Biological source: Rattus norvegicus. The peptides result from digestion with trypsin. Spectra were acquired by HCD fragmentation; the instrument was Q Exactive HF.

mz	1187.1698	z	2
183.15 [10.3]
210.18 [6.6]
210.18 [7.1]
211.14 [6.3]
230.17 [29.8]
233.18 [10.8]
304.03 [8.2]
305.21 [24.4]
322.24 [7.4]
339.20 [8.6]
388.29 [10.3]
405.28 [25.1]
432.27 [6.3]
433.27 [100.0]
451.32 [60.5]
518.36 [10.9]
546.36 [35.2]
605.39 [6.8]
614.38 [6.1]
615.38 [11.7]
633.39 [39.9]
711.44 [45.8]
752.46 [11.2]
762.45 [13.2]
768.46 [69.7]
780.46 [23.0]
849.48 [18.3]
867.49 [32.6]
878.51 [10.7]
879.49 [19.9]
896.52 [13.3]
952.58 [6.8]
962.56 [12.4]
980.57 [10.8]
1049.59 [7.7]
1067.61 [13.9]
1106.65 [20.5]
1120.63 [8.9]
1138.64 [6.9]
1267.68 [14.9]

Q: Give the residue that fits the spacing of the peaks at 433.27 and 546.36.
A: The distance between the peaks is 113.09, which fits the residue mass of leucine or isoleucine (L/I), 113.08.

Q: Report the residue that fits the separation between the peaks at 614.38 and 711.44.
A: Taking the difference yields 97.06, in agreement with proline (P), residue mass 97.05.

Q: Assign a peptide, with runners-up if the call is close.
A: (tmtpro)-QLSFSLSAEPIQGPYK(tmtpro)
Estimated probability: 99%

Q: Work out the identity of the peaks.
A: 183.15 = int(PI-CO) | 211.14 = int(PI) | 305.21 = whole tag | 339.20 = int(PIQ) | 405.28 = a1 | 433.27 = b1 | 451.32 = y1 | 518.36 = a2 | 546.36 = b2 | 605.39 = a3 | 614.38 = y2 | 615.38 = b3-H2O | 633.39 = b3 | 711.44 = y3 | 752.46 = a4 | 762.45 = b4-H2O | 768.46 = y4 | 780.46 = b4 | 849.48 = b5-H2O | 867.49 = b5 | 879.49 = y5-NH3 | 896.52 = y5 | 952.58 = a6 | 962.56 = b6-H2O | 980.57 = b6 | 1049.59 = b7-H2O | 1067.61 = b7 | 1106.65 = y7 | 1120.63 = b8-H2O | 1138.64 = b8 | 1267.68 = b9

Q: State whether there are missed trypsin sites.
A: None.

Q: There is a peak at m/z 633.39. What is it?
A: The annotation at m/z 633.39 is b3, which stands for the first 3 residues (QLS), charge 1+.

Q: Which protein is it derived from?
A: Alpha-1-inhibitor 3 (A1i3, P14046), residues 189 to 204; it is shared, with other genes numbering 4.